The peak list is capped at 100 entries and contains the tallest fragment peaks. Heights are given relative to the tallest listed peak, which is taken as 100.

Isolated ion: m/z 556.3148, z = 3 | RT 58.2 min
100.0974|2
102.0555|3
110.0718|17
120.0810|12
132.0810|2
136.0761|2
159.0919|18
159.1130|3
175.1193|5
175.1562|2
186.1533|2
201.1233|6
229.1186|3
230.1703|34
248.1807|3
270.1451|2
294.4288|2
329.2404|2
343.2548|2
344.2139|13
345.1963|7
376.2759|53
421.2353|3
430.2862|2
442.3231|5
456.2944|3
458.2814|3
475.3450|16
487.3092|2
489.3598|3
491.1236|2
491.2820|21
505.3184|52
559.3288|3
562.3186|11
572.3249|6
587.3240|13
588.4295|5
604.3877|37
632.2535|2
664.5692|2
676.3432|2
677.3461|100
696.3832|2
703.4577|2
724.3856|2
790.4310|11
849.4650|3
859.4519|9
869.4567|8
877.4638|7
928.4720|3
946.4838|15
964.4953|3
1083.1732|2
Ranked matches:
1. (tmt)-NFADLSSVVEK(tmt) | confident
Modified residues: a TMT 6/10/11-plex tag on the N-terminus and a TMT 6/10/11-plex tag on K11
Formula: C69[13C]8H125N15[15N]2O23
Bonds covered: 10 of 10
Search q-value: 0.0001
Organism: Danio rerio
Measured neutral mass: 1665.923 Da
Order taken from the database: none
Explained peaks:
376.2759 → y1 +K(tmt)
505.3184 → y2 +E
604.3877 → y3 +V
703.4577 → y4 +V
344.2139 → b1 +(tmt)-N
491.2820 → b2 +F
562.3186 → b3 +A
677.3461 → b4 +D
790.4310 → b5 +L
877.4638 → b6 +S
964.4953 → b7 +S
487.3092 → y2-H2O
859.4519 → b6-H2O
946.4838 → b7-H2O
849.4650 → a6
201.1233 → internal LS
229.1186 → internal DL
102.0555 → Imm-E
120.0810 → Imm-F
230.1703 → intact tag

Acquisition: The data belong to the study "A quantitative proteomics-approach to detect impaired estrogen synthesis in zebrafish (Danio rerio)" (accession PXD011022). The material is from Danio rerio. The sample: material: testis; time: 21 days exposure. Proteins were cut into peptides with trypsin. Instrument used: Q Exactive.